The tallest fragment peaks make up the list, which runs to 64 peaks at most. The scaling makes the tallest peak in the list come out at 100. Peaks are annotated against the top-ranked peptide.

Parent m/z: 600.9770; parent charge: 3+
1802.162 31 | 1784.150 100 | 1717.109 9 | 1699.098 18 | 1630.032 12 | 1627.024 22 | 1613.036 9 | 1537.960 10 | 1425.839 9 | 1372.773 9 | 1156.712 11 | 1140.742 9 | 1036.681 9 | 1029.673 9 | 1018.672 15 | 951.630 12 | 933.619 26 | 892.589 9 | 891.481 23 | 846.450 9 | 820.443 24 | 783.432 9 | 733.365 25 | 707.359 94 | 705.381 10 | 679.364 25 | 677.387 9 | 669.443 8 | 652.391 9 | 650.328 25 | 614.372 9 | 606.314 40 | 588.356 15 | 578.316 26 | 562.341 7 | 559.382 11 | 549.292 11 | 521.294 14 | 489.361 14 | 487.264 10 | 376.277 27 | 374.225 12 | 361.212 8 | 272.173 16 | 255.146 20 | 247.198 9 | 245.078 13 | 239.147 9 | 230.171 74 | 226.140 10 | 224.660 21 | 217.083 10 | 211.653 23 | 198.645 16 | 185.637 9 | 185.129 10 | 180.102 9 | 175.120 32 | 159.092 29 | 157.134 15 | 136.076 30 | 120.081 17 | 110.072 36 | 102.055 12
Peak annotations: y1 +R at 175.120, y2 +P at 272.173, y4 +NT at 487.264, y5 +Y at 650.328, b2 +[TMT6plex]-GS at 374.225, b3 +F at 521.294, b4 +G at 578.316, b5 +E at 707.359, b6 +L at 820.443, b7 +A at 891.481, y2-NH3 at 255.146, y6-CH4SO at 733.365, y7-CH4SO at 846.450, a5 at 679.364, imm(E) at 102.055, imm(F) at 120.081, imm(Y) at 136.076, intact tag at 230.171
Possible identities:
#1 [TMT6plex]-GSFGELALM[Oxidation]YNTPR (confidence 99%)
Modified residues: a TMT 6/10/11-plex tag on the N-terminus and oxidation on M9
Formula: C77[13C]4H126N19[15N]O24S
Precursor mass error: +0.7 ppm
Bond coverage: 10 of 13
Precursor neutral mass: 1799.909 Da
Stretches of unproven order: G1-S2, L8-M9, N11-T12

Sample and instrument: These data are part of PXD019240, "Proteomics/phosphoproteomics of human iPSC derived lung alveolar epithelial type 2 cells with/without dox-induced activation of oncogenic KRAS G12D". Sample source (organism): Homo sapiens. The sample: strain: iPSC line with NKX2-1 GFP and SFTPC tdTomato reporters; material: iPSC-derived alveolar epithelial type 2 cells; genotype: doxycycline-inducible KRAS G12D in AAVS1; extract: whole proteome; tmt mix: doxycycline vs vehicle. The proteins had been digested by trypsin. The spectra were recorded on Q Exactive HF-X. Charge deconvolution was applied to those fragments whose charge was readable.